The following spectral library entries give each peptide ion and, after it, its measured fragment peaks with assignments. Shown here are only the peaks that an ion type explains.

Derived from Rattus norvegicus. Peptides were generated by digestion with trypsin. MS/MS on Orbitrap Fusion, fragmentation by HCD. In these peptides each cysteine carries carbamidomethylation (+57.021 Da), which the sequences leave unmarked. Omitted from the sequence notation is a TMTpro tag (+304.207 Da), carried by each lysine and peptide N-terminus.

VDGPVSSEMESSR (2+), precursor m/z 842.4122
158.092 5 <y1-NH3> | 175.119 15 <y1> | 245.125 4 <y2-NH3> | 305.215 19 <whole tag> | 332.156 5 <y3-NH3> | 349.183 17 <y3>
376.288 14 <a1> | 404.283 30 <b1> | 519.310 31 <b2> | 576.331 9 <b3> | 609.267 14 <y5> | 738.308 4 <y6>
772.451 9 <b5> | 825.338 4 <y7> | 833.407 9 <prec-H2O++> | 912.371 6 <y8> | 1075.556 5 <b8> | 1108.494 6 <y10>
1147.506 11 <y11-H2O> | 1148.494 6 <y11-NH3> | 1165.514 100 <y11> | 1280.541 17 <y12>
P(correct): 0.99

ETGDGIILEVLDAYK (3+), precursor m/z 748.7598
199.180 7 <internal-II-CO> | 201.123 5 <internal-EV-CO> | 215.139 4 <internal-LE-CO> | 227.175 10 <internal-II> | 229.118 5 <internal-EV> | 243.134 23 <internal-LE>
305.214 6 <whole tag> | 328.187 4 <internal-VLD> | 342.203 4 <internal-LEV> | 356.218 8 <internal-ILE> | 434.257 7 <b1> | 451.320 53 <y1>
535.305 3 <b2> | 614.383 42 <y2> | 685.420 21 <y3> | 707.353 9 <b4> | 764.374 53 <b5> | 800.447 26 <y4>
849.463 13 <a6> | 877.458 100 <b6> | 913.532 11 <y5> | 990.542 46 <b7> | 1103.625 6 <b8> | 1232.669 9 <b9>
P(correct): 0.99

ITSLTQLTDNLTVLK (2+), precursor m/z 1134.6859
305.214 48 <whole tag> | 390.304 44 <a1> | 418.299 100 <b1> | 451.320 99 <y1> | 519.346 32 <b2> | 564.404 70 <y2>
606.378 37 <b3> | 663.473 37 <y3> | 701.451 13 <b4-H2O> | 719.462 32 <b4> | 764.520 31 <y4> | 820.510 26 <b5>
877.606 12 <y5> | 930.559 19 <b6-H2O> | 948.568 35 <b6> | 991.646 14 <y6> | 1061.652 27 <b7> | 1207.716 17 <y8>
P(correct): 0.99

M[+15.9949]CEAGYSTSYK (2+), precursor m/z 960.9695
305.214 33 <whole tag> | 451.320 63 <y1> | 452.250 14 <b1> | 614.383 26 <y2> | 677.325 27 <b3-CH4SO> | 701.415 27 <y3>
741.322 10 <b3> | 748.361 18 <b4-CH4SO> | 802.463 21 <y4> | 805.383 18 <b5-CH4SO> | 812.359 9 <b4> | 889.494 28 <y5>
928.970 100 <prec-CH4SO++> | 968.445 17 <b6-CH4SO> | 1032.443 7 <b6> | 1055.477 12 <b7-CH4SO> | 1109.579 23 <y7> | 1180.615 12 <y8>
1469.689 9 <y10>
P(correct): 0.99

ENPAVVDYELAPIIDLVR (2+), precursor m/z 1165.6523
175.119 43 <y1> | 305.215 31 <whole tag> | 387.272 94 <y3> | 406.262 15 <a1> | 434.257 82 <b1> | 439.255 20 <internal-PIID>
520.306 18 <a2> | 548.300 100 <b2> | 645.353 16 <b3> | 716.390 59 <b4> | 787.464 13 <a5> | 815.458 47 <b5>
825.520 28 <y7> | 896.554 20 <y8> | 914.526 22 <b6> | 1009.637 18 <y9> | 1029.553 21 <b7> | 1301.746 34 <y11>
1302.747 52 <y11 13C> | 1416.772 22 <y12> | 1515.840 16 <y13>
P(correct): 0.99